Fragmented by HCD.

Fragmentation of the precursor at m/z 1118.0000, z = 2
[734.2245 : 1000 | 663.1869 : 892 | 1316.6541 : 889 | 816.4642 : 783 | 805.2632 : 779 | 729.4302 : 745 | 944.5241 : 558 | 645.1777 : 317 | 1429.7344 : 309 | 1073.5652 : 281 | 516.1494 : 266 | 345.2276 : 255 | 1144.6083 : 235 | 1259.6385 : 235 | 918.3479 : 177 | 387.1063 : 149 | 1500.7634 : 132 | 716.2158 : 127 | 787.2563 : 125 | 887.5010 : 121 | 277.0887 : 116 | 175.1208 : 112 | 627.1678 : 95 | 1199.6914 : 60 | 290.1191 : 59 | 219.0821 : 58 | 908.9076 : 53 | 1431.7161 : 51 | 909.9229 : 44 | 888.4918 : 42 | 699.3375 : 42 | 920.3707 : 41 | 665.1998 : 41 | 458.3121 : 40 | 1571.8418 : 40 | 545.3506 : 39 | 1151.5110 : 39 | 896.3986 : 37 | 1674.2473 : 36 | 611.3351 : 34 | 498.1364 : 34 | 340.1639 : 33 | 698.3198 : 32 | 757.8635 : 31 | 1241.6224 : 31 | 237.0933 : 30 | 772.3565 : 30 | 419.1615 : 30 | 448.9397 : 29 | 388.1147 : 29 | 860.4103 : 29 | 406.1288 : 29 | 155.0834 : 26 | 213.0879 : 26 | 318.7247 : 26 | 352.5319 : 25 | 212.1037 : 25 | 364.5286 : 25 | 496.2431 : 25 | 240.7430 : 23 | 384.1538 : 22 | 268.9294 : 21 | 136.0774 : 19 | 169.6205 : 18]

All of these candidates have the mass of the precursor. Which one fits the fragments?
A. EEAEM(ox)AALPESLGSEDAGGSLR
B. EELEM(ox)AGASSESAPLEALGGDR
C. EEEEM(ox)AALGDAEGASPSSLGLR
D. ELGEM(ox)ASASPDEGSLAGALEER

Option C, EEEEM(ox)AALGDAEGASPSSLGLR. Matched b and y ions stand at 1 for A, 1 for B, 14 for C and 1 for D.

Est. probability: 90%
Fragment matches: 175.12 (y1), 219.08 (int. M(ox)A), 277.09 (int. EM(ox)), 290.12 (int. M(ox)AA), 345.23 (y3), 406.13 (int. EEM(ox)), 419.16 (int. EM(ox)AA), 458.31 (y4), 545.35 (y5), 729.43 (y7), 816.46 (y8), 887.50 (y9), 944.52 (y10), 1073.57 (y11), 1144.61 (y12), 1241.62 (y13-H2O), 1259.64 (y13), 1316.65 (y14), 1429.73 (y15), 1500.76 (y16)